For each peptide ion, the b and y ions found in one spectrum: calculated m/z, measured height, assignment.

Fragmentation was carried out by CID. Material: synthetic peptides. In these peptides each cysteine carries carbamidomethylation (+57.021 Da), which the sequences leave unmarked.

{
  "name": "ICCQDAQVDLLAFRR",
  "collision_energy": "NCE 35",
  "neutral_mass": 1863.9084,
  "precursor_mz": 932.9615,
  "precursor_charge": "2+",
  "mz_array": [274.122, 331.220, 434.153, 478.288, 495.298, 549.326, 559.327, 562.211, 594.846, 652.359, 662.410, 677.238, 716.389, 748.275, 775.494, 796.404, 876.334, 876.419, 890.521, 975.402, 989.589, 1090.429, 1117.648, 1188.685, 1203.513, 1303.712, 1316.597, 1387.634, 1431.770, 1534.703, 1591.801, 1690.804],
  "intensity_array": [8, 10, 40, 20, 16, 25, 19, 15, 709, 60, 30, 88, 51, 68, 1000, 67, 108, 108, 107, 72, 28, 219, 19, 194, 16, 6, 10, 9, 4, 9, 4, 60],
  "ion": ["b2", "y2", "b3", "y3", "y8++", "y4", "y9++", "b4", "y10++", "y11++", "y5", "b5", "y12++", "b6", "y6", "y13++", "b7", "y14++", "y7", "b8", "y8", "b9", "y9", "y10", "b10", "y11", "b11", "b12", "y12", "b13", "y13", "b14"]
}

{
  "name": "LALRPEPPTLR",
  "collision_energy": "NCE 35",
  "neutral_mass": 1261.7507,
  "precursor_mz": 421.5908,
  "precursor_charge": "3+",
  "mz_array": [175.119, 185.128, 195.129, 227.660, 243.655, 276.187, 288.203, 292.182, 298.213, 340.708, 389.235, 389.251, 405.229, 437.761, 454.314, 483.280, 486.303, 488.285, 539.822, 544.827, 551.366, 575.341, 583.356, 680.409, 712.399, 777.462, 809.452],
  "intensity_array": [3, 85, 1, 8, 3, 2, 4, 111, 4, 52, 86, 86, 16, 5, 9, 36, 72, 4, 1000, 2, 2, 276, 35, 58, 1, 3, 5],
  "ion": ["y1", "b2", "y3++", "b4++", "y4++", "b5++", "y2", "y5++", "b3", "b6++", "b7++", "y3", "y7++", "b8++", "b4", "y8++", "y4", "b9++", "y9++", "b10++", "b5", "y10++", "y5", "b6", "y6", "b7", "y7"]
}

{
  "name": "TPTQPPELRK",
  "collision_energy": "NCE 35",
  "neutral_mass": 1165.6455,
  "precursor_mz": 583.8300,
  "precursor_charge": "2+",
  "mz_array": [199.108, 300.155, 303.214, 370.227, 416.298, 428.214, 434.256, 484.780, 510.777, 525.267, 533.306, 545.341, 622.320, 642.393, 739.446, 751.362, 864.446, 867.505, 968.552, 1020.547, 1065.605],
  "intensity_array": [33, 15, 9, 96, 90, 255, 14, 128, 68, 33, 117, 27, 5, 56, 1000, 54, 10, 62, 58, 162, 1],
  "ion": ["b2", "b3", "y2", "y6++", "y3", "b4", "y7++", "y8++", "b9++", "b5", "y9++", "y4", "b6", "y5", "y6", "b7", "b8", "y7", "y8", "b9", "y9"]
}

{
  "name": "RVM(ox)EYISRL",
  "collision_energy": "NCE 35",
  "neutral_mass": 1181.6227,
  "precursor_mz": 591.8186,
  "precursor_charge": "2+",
  "mz_array": [256.177, 288.203, 348.163, 375.235, 390.716, 403.212, 448.221, 464.234, 488.319, 513.768, 526.271, 532.255, 651.382, 695.318, 780.425, 808.402, 895.434, 927.460, 1026.529, 1051.535],
  "intensity_array": [11, 35, 8, 33, 6, 31, 18, 24, 41, 105, 1000, 361, 445, 115, 78, 333, 102, 29, 65, 5],
  "ion": ["b2", "y2", "b5++", "y3", "y6++", "b3", "b7++", "y7++", "y4", "y8++", "b8++", "b4", "y5", "b5", "y6", "b6", "b7", "y7", "y8", "b8"]
}

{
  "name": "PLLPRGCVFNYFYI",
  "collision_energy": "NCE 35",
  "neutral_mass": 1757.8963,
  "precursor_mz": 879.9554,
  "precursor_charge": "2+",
  "mz_array": [295.165, 324.228, 421.281, 442.234, 447.255, 577.382, 577.811, 605.297, 634.404, 659.342, 669.819, 719.340, 732.876, 794.434, 814.408, 831.429, 866.408, 893.503, 965.477, 1040.571, 1125.507, 1154.614, 1182.529, 1317.677, 1435.683, 1464.746, 1548.767, 1627.809, 1661.851],
  "intensity_array": [97, 65, 32, 40, 22, 103, 103, 42, 33, 379, 49, 288, 563, 100, 1000, 61, 77, 155, 27, 148, 31, 174, 26, 243, 112, 227, 18, 4, 9],
  "ion": ["y2", "b3", "b4", "y3", "b8++", "b5", "b10++", "y4", "b6", "b11++", "y10++", "y5", "b12++", "b7", "b13++", "y13++", "y6", "b8", "y7", "b9", "y8", "b10", "y9", "b11", "y11", "b12", "y12", "b13", "y13"]
}

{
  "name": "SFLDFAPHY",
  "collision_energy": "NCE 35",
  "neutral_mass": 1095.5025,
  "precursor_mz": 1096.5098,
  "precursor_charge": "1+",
  "mz_array": [319.140, 348.192, 416.193, 463.219, 487.230, 610.287, 634.298, 681.324, 749.325, 778.377, 862.409, 915.436, 1009.478],
  "intensity_array": [87, 4, 1000, 18, 99, 16, 290, 97, 90, 23, 91, 385, 9],
  "ion": ["y2", "b3", "y3", "b4", "y4", "b5", "y5", "b6", "y6", "b7", "y7", "b8", "y8"]
}

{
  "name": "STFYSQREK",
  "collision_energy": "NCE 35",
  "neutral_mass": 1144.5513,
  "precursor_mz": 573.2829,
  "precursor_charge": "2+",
  "mz_array": [189.087, 276.155, 280.661, 324.177, 336.155, 405.709, 432.257, 479.243, 499.219, 500.230, 529.767, 560.315, 586.251, 647.347, 714.309, 810.410, 870.410, 957.479, 999.453, 1058.526],
  "intensity_array": [31, 18, 1, 24, 74, 160, 107, 1000, 25, 35, 184, 146, 6, 702, 5, 543, 67, 207, 152, 1],
  "ion": ["b2", "y2", "y4++", "y5++", "b3", "y6++", "y3", "y7++", "b4", "b8++", "y8++", "y4", "b5", "y5", "b6", "y6", "b7", "y7", "b8", "y8"]
}